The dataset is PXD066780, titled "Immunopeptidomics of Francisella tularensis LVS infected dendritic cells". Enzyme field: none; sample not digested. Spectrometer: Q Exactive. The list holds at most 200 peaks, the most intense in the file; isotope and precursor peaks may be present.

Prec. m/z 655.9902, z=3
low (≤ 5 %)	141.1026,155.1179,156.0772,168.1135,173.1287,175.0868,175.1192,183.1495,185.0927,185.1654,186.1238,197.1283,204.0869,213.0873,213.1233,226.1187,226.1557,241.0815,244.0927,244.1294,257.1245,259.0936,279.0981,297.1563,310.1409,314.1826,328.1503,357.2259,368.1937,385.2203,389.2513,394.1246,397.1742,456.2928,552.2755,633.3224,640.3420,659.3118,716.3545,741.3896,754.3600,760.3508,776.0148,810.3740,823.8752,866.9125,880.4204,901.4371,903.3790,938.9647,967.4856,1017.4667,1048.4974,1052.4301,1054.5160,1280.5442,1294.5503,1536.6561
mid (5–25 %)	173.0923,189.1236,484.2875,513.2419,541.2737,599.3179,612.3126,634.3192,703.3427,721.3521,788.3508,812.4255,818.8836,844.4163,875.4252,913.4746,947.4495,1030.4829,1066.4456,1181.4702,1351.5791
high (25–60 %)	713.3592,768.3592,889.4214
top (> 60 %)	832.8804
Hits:
#1 KGQAVDYDGSRTQEEIVA	high
Modified residues: none | Precursor mass error: +2.5 ppm | Intensity explained: 46% | Cleavages seen: 9 of 17 | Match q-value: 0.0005 | Species: Mus musculus | Residues whose order the peaks leave open: K1-G2, Y7-E14
Assigned peaks:
m/z 168.1135: b2-H2O
m/z 186.1238: b2
m/z 189.1236: y2
m/z 241.0815: int(EE-H2O)
m/z 257.1245: int(GQA)
m/z 259.0936: int(EE)
m/z 279.0981: int(DY)
m/z 297.1563: b3-NH3
m/z 314.1826: b3
m/z 357.2259: a4
m/z 368.1937: b4-NH3
m/z 385.2203: b4
m/z 394.1246: int(DYD)
m/z 456.2928: a5
m/z 484.2875: b5
m/z 599.3179: b6
m/z 768.3592: b14++
m/z 823.8752: b15-H2O++
m/z 832.8804: b15++
m/z 880.4204: b16-H2O++
m/z 889.4214: b16++
m/z 938.9647: b17++